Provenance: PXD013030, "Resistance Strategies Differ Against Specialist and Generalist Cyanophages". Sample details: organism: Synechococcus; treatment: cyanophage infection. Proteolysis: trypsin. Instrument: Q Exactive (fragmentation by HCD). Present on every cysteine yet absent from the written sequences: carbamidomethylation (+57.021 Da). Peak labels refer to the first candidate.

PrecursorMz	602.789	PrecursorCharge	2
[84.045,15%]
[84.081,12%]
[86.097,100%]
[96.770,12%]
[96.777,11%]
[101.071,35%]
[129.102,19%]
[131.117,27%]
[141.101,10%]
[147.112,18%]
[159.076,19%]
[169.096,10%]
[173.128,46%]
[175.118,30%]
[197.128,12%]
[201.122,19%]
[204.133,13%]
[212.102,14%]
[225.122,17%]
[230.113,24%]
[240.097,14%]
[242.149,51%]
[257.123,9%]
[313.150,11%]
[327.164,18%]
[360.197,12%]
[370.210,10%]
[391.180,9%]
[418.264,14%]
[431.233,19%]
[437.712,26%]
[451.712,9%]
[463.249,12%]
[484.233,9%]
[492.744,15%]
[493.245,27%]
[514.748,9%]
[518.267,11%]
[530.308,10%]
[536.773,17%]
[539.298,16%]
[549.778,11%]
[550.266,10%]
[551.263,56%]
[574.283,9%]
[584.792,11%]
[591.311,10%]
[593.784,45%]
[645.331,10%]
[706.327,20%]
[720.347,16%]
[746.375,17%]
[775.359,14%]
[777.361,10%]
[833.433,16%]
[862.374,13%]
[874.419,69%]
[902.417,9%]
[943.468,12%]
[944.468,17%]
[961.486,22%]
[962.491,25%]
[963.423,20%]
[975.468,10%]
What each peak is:
mz,ion
874.42,y9
593.78,p-H2O^2
101.07,a1
175.12,y1
437.71,y9^2
230.11,b2
706.33,y7
431.23,y4
327.16,int TPAG
84.05,imm Q-NH3
212.10,b2-H2O
360.20,y3
313.15,b3-H2O
518.27,y5
975.47,y10
777.36,y8
257.12,int AAN
Proposed peptide: QTTPAGMSAANR
Assignment confidence: 99%
Modifications: none; Molecular formula: C47H81N17O18S; Peptide ends: one end was not made by the enzyme; Residues the ladder does not order: Q1-T2, G6-M7, A10-N11